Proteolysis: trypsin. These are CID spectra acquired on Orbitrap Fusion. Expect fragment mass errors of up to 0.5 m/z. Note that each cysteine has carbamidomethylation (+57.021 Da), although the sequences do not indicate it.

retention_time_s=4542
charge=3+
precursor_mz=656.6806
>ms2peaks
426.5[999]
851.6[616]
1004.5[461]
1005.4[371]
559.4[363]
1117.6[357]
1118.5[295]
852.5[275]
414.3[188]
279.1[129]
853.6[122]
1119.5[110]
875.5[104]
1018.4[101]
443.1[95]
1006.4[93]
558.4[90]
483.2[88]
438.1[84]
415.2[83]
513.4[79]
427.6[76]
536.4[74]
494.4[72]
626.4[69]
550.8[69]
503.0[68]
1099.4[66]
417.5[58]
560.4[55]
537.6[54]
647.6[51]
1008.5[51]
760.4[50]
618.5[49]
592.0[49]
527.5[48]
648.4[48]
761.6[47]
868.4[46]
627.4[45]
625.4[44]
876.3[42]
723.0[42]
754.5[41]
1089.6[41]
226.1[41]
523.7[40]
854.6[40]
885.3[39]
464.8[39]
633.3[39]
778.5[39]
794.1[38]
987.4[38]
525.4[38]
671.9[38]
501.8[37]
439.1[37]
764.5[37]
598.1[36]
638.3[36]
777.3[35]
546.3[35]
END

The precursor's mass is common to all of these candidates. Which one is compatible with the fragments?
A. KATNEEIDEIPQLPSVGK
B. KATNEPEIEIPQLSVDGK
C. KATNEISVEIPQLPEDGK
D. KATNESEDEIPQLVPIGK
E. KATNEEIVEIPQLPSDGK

Pick D, KATNESEDEIPQLVPIGK. Ion types: b and y; matched: 5 for A, 4 for B, 4 for C, 18 for D and 7 for E.

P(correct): 99%
Fragment matches: y8 2+ 426.5; y8 851.6; b9 1004.5; b9 iso1 1005.4; b10 2+ 559.4; b10 1117.6; b10 iso1 1118.5; y8 iso1 852.5; y4 414.3; b8 875.5; y9 2+ 483.2; b8 2+ 438.1; y5 513.4; y6 626.4; b7 760.4; b8 iso1 876.3; y7 754.5; b9-NH3 987.4; b12 2+ 671.9